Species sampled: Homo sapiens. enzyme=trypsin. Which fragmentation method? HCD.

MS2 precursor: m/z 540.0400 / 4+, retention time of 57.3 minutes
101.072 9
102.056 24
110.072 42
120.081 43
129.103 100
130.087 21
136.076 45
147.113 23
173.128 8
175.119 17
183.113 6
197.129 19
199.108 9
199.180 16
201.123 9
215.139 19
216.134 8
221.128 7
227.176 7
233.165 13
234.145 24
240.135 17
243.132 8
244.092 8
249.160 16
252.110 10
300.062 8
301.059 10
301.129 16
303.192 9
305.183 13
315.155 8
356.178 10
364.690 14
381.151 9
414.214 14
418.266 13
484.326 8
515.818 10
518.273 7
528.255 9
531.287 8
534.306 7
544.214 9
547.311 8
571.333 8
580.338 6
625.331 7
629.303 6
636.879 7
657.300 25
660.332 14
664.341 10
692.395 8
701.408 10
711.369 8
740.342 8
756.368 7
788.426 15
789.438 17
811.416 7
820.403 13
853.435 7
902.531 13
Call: LYHNEVEIEKLNKELASK (confidence 90%)
Modifications: none
Molecular formula: C96H157N25O31
Theoretical neutral mass: 2156.1477 Da
Share of listed intensity explained: 54%
Protein: Structural maintenance of chromosomes protein 1A (SMC1A, Q14683)
Organism: Homo sapiens
Observed mass: 2156.131 Da
Order not shown by the fragments: L1-H3, L11-K13
Marked peaks: {"147.113": "y1+", "234.145": "y2+", "305.183": "y3+", "418.266": "y4+", "547.311": "y5+", "902.531": "y8+", "515.818": "y9++", "580.338": "y10++", "636.879": "y11++", "701.408": "y12++", "414.214": "b3+", "528.255": "b4+", "657.300": "b5+", "756.368": "b6+", "129.103": "y1-H2O+", "130.087": "y1-NH3+", "216.134": "y2-H2O+", "201.123": "y4-NH3++", "571.333": "y10-H2O++", "692.395": "y12-H2O++", "249.160": "a2+", "629.303": "a5+", "381.151": "internal HNE", "484.326": "internal KLNK", "544.214": "internal YHNE", "102.056": "imm E", "110.072": "imm H", "136.076": "imm Y"}